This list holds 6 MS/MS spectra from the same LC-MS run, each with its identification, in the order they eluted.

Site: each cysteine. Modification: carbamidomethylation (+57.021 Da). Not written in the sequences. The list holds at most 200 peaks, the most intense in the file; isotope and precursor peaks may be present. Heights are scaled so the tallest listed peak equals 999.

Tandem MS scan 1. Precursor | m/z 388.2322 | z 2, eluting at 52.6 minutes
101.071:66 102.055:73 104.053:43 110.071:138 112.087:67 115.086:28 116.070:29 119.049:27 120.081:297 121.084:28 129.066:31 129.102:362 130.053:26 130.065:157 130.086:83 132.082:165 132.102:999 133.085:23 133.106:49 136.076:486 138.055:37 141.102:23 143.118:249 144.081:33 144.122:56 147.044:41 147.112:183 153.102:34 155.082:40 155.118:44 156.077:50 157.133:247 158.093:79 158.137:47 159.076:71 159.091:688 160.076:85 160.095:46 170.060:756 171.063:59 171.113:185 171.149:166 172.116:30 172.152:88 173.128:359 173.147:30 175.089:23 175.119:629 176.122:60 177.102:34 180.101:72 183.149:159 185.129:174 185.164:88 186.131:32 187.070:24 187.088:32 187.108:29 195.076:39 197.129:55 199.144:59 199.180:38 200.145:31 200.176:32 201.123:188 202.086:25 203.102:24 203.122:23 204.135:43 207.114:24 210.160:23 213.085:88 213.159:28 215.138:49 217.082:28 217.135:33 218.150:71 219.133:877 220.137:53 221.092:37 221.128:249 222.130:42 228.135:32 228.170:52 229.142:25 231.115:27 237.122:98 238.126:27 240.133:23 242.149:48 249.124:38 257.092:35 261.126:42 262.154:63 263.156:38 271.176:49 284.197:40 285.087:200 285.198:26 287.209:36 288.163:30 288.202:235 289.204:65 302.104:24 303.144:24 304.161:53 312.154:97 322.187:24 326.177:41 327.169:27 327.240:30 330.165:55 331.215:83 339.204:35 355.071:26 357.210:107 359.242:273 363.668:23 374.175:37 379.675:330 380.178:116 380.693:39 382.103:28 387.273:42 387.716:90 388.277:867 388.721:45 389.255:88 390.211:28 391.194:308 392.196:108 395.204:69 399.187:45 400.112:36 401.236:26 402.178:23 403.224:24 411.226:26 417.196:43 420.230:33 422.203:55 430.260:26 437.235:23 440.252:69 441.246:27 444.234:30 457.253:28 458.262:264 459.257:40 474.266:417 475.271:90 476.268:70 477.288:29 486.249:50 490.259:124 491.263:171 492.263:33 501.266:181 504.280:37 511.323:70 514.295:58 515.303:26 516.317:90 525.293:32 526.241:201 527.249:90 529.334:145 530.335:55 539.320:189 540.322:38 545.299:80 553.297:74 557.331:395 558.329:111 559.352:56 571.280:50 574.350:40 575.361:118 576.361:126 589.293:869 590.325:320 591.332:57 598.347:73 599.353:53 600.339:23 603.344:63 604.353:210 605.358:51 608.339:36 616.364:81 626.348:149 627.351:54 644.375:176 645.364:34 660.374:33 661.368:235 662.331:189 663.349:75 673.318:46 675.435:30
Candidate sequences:
#1 KVETVSL [95%]
Peak identities:
- imm(E), 102.055
- y1, 132.102
- y1 13C, 133.106
- a2, 200.176
- y2-18, 201.123
- b2-18, 210.160
- y2, 219.133
- y2 13C, 220.137
- b2, 228.170
- b3-18, 339.204
- b3, 357.210
- y4-18, 401.236
- b4-18, 440.252
- b4, 458.262
- a5, 529.334
- a5 13C, 530.335
- b5-18, 539.320
- b5-18 13C, 540.322
- b5, 557.331
- b5 13C, 558.329
- b6-18, 626.348
- b6-18 13C, 627.351

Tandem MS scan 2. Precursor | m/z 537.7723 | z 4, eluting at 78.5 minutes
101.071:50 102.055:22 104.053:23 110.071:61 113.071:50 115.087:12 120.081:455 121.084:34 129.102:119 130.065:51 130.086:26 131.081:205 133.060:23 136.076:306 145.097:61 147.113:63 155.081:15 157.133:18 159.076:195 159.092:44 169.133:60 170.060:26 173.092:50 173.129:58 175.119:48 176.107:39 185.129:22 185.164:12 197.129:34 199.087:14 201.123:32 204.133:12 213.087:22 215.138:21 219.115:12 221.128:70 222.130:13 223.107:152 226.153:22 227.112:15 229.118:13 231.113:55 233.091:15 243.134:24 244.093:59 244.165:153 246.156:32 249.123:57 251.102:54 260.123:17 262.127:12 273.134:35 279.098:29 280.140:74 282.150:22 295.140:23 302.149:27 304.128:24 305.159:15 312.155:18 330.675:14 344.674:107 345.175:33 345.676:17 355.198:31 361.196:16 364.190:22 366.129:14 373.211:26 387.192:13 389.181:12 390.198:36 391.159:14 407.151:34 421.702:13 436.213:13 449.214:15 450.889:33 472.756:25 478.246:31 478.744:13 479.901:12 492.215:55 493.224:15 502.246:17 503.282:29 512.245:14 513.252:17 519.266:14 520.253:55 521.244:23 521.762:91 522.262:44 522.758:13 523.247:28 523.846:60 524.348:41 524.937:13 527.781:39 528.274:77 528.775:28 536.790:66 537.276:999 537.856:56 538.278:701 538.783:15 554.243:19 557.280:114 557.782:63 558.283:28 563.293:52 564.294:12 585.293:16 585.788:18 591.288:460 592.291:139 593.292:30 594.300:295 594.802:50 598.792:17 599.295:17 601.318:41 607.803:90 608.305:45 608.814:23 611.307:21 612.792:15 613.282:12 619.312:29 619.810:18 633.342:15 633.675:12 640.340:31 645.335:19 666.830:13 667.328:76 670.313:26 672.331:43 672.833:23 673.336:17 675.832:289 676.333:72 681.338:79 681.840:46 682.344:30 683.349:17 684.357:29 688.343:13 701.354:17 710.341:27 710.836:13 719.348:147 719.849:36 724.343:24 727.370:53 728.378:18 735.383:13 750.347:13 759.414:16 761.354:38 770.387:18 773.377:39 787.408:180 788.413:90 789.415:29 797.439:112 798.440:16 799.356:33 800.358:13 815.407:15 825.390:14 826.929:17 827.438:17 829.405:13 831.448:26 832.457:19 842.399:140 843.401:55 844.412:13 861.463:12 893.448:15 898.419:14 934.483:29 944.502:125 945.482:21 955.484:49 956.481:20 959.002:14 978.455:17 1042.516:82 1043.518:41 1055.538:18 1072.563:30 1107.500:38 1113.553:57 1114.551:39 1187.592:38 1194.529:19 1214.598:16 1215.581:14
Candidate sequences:
#1 AAHPDVPVFTASIDSHLNEK [99%]
Peak identities:
- imm(E), 102.055
- imm(H), 110.071
- a2, 115.087
- imm(F), 120.081
- imm(F) 13C, 121.084
- y1-18, 129.102
- y1-17, 130.086
- y1, 147.113
- int. TAS, 260.123
- b3-18, 262.127
- b3, 280.140
- int. PDV, 312.155
- b7^2, 344.674
- b7^2 13C, 345.175
- b7^2 13C2, 345.676
- y6^2, 364.190
- y3, 390.198
- y7^2, 421.702
- int. HPDV, 449.214
- y8^2, 478.246
- y8^2 13C, 478.744
- b5, 492.215
- y4, 503.282
- y9-17^2, 513.252
- y9^2, 521.762
- y9^2 13C, 522.262
- y10^2, 557.280
- y10^2 13C, 557.782
- y10^2 13C2, 558.283
- a6, 563.293
- a6 13C, 564.294
- b6, 591.288
- b6 13C, 592.291
- b6 13C2, 593.292
- y11^2, 607.803
- y11^2 13C, 608.305
- y5, 640.340
- y12-18^2, 672.331
- y12-18^2 13C, 672.833
- y12-18^2 13C2, 673.336
- y12^2, 681.338
- y12^2 13C, 681.840
- y12^2 13C2, 682.344
- b7, 688.343
- y6-17, 710.341
- y6, 727.370
- y6 13C, 728.378
- a8, 759.414
- y14-18^2, 770.387
- b8, 787.408
- b8 13C, 788.413
- b8 13C2, 789.415
- y7, 842.399
- y7 13C, 843.401
- y7 13C2, 844.412
- b9, 934.483
- y8, 955.484
- y8 13C, 956.481
- y9, 1042.516
- y9 13C, 1043.518
- y10, 1113.553
- y10 13C, 1114.551
- y11, 1214.598
Looks chimeric with: NWQELIKPNKVEFSSSSR, charge 4, m/z 538.03; its peaks: y1 175.119, y4 436.213, y5 523.247, y6 670.313, y7 799.356

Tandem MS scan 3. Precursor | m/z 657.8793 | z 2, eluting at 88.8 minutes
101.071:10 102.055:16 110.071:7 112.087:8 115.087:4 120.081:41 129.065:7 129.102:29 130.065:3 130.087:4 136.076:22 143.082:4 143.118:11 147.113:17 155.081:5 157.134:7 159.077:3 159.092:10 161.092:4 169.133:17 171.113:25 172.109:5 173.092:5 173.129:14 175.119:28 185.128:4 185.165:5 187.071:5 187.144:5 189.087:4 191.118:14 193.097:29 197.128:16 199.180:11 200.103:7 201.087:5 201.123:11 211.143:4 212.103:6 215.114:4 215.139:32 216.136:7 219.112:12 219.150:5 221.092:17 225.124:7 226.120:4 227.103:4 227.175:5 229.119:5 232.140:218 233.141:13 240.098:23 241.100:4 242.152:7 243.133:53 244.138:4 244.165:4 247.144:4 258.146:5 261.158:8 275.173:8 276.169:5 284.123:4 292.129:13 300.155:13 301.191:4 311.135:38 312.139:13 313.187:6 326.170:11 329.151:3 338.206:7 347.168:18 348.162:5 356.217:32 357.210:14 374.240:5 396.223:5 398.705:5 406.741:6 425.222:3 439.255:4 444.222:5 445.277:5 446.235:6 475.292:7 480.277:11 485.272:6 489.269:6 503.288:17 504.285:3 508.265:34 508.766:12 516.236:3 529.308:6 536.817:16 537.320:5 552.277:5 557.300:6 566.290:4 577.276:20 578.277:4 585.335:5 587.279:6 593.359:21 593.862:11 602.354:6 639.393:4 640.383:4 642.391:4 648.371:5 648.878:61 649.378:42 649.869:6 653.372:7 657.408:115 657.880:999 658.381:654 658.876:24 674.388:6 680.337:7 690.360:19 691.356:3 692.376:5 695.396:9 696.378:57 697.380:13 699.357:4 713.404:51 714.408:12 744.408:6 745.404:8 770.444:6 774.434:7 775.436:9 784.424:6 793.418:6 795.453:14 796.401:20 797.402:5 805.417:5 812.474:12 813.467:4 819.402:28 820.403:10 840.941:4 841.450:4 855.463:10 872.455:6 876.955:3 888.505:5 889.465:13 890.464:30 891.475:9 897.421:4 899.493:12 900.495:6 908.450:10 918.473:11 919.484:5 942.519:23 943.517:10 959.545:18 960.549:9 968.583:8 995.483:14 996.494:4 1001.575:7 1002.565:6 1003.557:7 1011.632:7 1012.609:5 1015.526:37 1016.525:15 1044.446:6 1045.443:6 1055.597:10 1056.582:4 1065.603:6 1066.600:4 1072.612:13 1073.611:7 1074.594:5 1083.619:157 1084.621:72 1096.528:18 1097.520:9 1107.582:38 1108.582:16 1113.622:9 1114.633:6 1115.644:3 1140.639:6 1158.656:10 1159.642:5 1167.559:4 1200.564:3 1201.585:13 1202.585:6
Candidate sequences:
#1 ELIFVPLRDGR [99%]
Peak identities:
- a1, 102.055
- imm(R-17), 112.087
- imm(F), 120.081
- int. VP-28, 169.133
- y1, 175.119
- int. VP, 197.128
- int. LI-28, 199.180
- int. PL, 211.143
- y2-17, 215.114
- a2, 215.139
- int. FV-28, 219.150
- b2-18, 225.124
- int. LI, 227.175
- y2, 232.140
- y2 13C, 233.141
- b2, 243.133
- b2 13C, 244.138
- int. FV, 247.144
- int. IF, 261.158
- b3-18, 338.206
- y3, 347.168
- b3, 356.217
- y6^2, 357.210
- int. LIF, 374.240
- y7^2, 406.741
- a4, 475.292
- y8^2, 480.277
- b4-18, 485.272
- b4, 503.288
- y9^2, 536.817
- y9^2 13C, 537.320
- y10^2, 593.359
- y10^2 13C, 593.862
- b5, 602.354
- precursor-18^2, 648.878
- precursor-18^2 13C, 649.378
- precursor^2, 657.880
- precursor^2 13C, 658.381
- y6-18, 695.396
- y6-17, 696.378
- y6-17 13C, 697.380
- y6, 713.404
- y6 13C, 714.408
- y7-17, 795.453
- y7, 812.474
- y8-17, 942.519
- y8-17 13C, 943.517
- y8, 959.545
- y8 13C, 960.549
- b8, 968.583
- y9-17, 1055.597
- b9-18, 1065.603
- b9-18 13C, 1066.600
- b9, 1083.619
- b9 13C, 1084.621
- b10, 1140.639

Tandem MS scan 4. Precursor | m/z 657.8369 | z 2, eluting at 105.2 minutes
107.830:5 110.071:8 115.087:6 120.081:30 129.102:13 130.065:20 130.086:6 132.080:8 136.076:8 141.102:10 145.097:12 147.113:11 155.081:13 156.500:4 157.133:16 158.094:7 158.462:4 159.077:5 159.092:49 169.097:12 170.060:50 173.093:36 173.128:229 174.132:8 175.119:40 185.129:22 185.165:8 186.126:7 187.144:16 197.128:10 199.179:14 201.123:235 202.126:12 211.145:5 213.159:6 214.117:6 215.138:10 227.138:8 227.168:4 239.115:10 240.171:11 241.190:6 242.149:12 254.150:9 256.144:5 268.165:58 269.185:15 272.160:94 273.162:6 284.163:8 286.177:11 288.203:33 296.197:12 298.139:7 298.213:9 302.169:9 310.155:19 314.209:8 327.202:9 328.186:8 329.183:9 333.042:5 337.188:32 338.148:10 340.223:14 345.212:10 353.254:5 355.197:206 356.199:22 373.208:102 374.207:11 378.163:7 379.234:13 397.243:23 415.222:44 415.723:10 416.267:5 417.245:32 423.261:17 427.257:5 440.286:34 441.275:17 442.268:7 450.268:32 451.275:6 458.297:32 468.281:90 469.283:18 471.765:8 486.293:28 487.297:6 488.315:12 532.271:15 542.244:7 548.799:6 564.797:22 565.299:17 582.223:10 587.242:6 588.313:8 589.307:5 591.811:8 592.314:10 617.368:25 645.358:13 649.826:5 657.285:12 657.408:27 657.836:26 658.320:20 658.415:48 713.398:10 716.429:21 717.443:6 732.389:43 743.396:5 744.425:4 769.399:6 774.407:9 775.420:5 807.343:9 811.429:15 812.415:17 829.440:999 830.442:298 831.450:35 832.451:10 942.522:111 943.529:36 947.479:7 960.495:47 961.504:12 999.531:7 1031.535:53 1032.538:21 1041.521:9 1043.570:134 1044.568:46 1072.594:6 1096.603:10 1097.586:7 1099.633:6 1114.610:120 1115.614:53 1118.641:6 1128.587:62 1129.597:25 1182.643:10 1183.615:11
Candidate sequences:
#1 WPAEDVESLIR [90%]
Peak identities:
- y1-17, 158.094
- imm(W), 159.092
- y1, 175.119
- a2, 256.144
- y2, 288.203
- y4, 488.315
- y10^2, 564.797
- y10^2 13C, 565.299
- precursor^2, 657.836
- y6, 716.429
- y8, 960.495
- y8 13C, 961.504
- y9, 1031.535
- y9 13C, 1032.538
- y10, 1128.587
- y10 13C, 1129.597
Looks chimeric with: SLATLPSLDELR, charge 2, m/z 657.87; its peaks: b2 201.123, b3 272.160, b4 373.208, y3 417.245, b5 486.293, y4 532.271, y5 645.358, y6 732.389, y7 829.440, y8 942.522, y9 1043.570, y10 1114.610

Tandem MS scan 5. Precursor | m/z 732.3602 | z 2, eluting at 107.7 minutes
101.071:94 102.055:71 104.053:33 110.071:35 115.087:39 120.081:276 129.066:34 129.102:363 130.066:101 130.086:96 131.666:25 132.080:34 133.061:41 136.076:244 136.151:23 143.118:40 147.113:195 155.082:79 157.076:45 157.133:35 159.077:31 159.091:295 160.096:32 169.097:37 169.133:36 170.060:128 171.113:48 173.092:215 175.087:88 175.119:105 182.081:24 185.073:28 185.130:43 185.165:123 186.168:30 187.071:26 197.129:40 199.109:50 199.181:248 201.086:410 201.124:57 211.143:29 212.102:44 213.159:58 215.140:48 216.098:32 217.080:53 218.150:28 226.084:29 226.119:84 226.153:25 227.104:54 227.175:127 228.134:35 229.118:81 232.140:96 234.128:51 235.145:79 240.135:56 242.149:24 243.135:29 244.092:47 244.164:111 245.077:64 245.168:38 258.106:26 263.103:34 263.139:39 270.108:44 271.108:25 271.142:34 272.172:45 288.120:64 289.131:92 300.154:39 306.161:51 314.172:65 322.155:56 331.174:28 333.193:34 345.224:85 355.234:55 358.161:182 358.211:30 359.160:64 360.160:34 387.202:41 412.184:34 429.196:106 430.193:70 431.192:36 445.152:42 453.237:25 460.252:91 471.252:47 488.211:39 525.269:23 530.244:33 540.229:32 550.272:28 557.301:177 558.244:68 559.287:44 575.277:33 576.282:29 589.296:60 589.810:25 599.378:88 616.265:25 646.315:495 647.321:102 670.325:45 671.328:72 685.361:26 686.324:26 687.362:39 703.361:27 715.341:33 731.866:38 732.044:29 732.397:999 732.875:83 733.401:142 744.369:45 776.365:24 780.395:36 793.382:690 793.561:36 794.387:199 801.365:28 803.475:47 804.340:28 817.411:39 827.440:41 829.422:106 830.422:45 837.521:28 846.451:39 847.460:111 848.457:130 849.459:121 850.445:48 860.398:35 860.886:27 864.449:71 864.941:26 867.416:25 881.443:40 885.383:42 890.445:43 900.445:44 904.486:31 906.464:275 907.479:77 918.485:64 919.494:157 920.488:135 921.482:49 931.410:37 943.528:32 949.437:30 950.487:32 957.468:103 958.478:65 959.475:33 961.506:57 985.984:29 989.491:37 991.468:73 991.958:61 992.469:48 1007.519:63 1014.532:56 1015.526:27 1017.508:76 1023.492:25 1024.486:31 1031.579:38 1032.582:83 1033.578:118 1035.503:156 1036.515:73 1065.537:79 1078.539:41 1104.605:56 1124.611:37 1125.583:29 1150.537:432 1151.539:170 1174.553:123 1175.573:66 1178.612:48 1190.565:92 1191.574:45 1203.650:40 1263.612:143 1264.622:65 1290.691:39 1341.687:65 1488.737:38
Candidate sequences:
#1 AEIDELFGEDIGR [90%]
Peak identities:
- imm(E), 102.055
- imm(F), 120.081
- a2, 173.092
- y1, 175.119
- b2, 201.086
- y2, 232.140
- b3, 314.172
- y3, 345.224
- int. EID, 358.161
- b4, 429.196
- y4, 460.252
- a5, 530.244
- b5-18, 540.229
- b5, 558.244
- y5, 589.296
- y6, 646.315
- y6 13C, 647.321
- b6, 671.328
- y7-17, 776.365
- y7, 793.382
- y7 13C, 794.387
- y8, 906.464
- y9-18, 1017.508
- y9, 1035.503
- y9 13C, 1036.515
- y10, 1150.537
- y10 13C, 1151.539
- y11, 1263.612
- y11 13C, 1264.622
Looks chimeric with: IIQLGVNVTEGLGAGSQPEVGR, charge 3, m/z 732.06; its peaks: b2 227.175, b3 355.234, y5 557.301, y6 685.361, b8 837.521, y10 957.468

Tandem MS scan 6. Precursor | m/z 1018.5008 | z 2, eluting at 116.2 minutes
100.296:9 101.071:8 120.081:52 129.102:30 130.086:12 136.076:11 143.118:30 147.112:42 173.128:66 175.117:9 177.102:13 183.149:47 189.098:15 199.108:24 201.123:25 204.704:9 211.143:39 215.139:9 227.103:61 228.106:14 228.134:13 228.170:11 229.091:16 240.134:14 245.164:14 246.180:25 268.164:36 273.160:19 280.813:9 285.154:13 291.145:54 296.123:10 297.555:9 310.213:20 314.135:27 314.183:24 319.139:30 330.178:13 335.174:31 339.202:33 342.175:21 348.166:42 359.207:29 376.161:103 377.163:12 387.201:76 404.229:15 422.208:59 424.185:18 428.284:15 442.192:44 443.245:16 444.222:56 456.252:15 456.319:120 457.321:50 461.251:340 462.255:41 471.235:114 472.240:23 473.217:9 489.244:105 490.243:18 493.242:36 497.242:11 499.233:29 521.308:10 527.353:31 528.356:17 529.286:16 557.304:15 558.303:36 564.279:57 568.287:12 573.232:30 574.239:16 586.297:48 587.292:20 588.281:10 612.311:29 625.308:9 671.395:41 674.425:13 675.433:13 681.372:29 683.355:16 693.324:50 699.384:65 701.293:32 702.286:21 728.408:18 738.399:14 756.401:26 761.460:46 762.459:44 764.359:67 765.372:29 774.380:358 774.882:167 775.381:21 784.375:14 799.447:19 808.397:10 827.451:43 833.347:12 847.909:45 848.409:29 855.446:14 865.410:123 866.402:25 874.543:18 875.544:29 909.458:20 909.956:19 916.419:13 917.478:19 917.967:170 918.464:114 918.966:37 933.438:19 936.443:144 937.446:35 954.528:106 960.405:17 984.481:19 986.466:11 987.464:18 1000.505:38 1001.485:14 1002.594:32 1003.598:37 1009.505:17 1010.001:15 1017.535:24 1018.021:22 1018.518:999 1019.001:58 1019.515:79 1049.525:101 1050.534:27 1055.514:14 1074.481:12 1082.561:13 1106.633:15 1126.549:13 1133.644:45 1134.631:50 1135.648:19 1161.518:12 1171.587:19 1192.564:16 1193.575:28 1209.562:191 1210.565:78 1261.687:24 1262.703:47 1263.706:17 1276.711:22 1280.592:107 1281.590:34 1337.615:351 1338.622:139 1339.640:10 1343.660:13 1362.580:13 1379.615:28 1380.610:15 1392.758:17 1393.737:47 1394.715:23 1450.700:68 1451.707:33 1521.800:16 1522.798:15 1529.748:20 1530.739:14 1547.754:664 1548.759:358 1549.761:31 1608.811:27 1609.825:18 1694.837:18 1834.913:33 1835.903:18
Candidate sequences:
#1 GIGGGFPLGACLATAEAASGMK [99%]
Peak identities:
- imm(F), 120.081
- y1-18, 129.102
- y1-17, 130.086
- a2, 143.118
- y1, 147.112
- int. PL-28, 183.149
- int. PL, 211.143
- b3, 228.134
- int. PLG, 268.164
- b4, 285.154
- a5, 314.183
- int. GGGF, 319.139
- y3, 335.174
- int. PLGA, 339.202
- b5, 342.175
- y4, 422.208
- a6, 461.251
- a6 13C, 462.255
- b6-18, 471.235
- b6-18 13C, 472.240
- b6, 489.244
- b6 13C, 490.243
- y5, 493.242
- int. PLGAC, 499.233
- a7, 558.303
- y6, 564.279
- b7-18, 568.287
- b7, 586.297
- int. PLGACL, 612.311
- b8-18, 681.372
- y7, 693.324
- b8, 699.384
- a9, 728.408
- b9-18, 738.399
- b9, 756.401
- y8, 764.359
- y16-18^2, 765.372
- y16^2, 774.380
- y16^2 13C, 774.882
- y16^2 13C2, 775.381
- y17^2, 847.909
- y17^2 13C, 848.409
- y9, 865.410
- y20^2, 933.438
- y10, 936.443
- y10 13C, 937.446
- b11, 987.464
- y11, 1049.525
- y11 13C, 1050.534
- b13, 1171.587
- y12, 1209.562
- y12 13C, 1210.565
- y13, 1280.592
- y13 13C, 1281.590
- y14, 1337.615
- y14 13C, 1338.622
- b15, 1343.660
- y15, 1450.700
- y15 13C, 1451.707
- y16-18, 1529.748
- y16-18 13C, 1530.739
- y16, 1547.754
- y16 13C, 1548.759
- y16 13C2, 1549.761
- y17, 1694.837
Looks chimeric with: TVPESQMQMQLSFAPLVK, charge 2, m/z 1017.53; its peaks: b2 201.123, y2 246.180, y4 456.319, y5 527.353, y6 674.425, y8 874.543, y9 1002.594, y11 1261.687

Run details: The sample was digested using trypsin. The measurements used Orbitrap Exploris 480 as the mass spectrometer and HCD for fragmentation.